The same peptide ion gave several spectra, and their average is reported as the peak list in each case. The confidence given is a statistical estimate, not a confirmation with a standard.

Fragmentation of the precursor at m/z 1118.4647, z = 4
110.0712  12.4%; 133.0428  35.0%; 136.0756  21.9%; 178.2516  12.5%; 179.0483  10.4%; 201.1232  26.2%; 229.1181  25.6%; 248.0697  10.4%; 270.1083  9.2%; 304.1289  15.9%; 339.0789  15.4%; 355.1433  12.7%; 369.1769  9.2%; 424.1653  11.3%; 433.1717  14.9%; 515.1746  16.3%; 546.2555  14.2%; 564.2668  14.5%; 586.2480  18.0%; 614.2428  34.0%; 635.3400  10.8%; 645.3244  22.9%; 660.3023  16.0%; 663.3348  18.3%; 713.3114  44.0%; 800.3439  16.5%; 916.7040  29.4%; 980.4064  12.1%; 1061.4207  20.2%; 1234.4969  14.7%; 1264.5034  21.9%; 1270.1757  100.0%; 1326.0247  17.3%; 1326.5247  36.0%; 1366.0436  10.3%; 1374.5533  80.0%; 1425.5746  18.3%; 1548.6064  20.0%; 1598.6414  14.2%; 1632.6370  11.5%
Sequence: VEGTYLPPC[+57.0215]C[+57.0215]VVSC[+57.0215]TPPSC[+57.0215]C[+57.0215]QLHHAQASC[+57.0215]C[+57.0215]RPSYC[+57.0215]GQS
P(correct): 0.60
Lower-ranked matches: something unlisted, probability 0.40
Peak labels:
* 110.0712 = imm(H)
* 133.0428 = imm(C(cam))
* 136.0756 = imm(Y)
* 201.1232 = a2
* 229.1181 = b2
* 248.0697 = int(SC[+57.0215])
* 355.1433 = int(PPC[+57.0215])
* 369.1769 = b4-H2O
* 515.1746 = int(PPC[+57.0215]C[+57.0215])
* 614.2428 = int(PPC[+57.0215]C[+57.0215]V)
* 635.3400 = a6
* 645.3244 = b6-H2O
* 663.3348 = b6
* 713.3114 = int(PPC[+57.0215]C[+57.0215]VV)
* 916.7040 = y23^3+
* 1270.1757 = y32^3+
* 1326.0247 = y22^2+
* 1326.5247 = y22^2+ M+1
* 1366.0436 = y23-NH3^2+
* 1374.5533 = y23^2+
* 1548.6064 = y26^2+

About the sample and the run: Source species: Homo sapiens. The peptide ions were fragmented by HCD.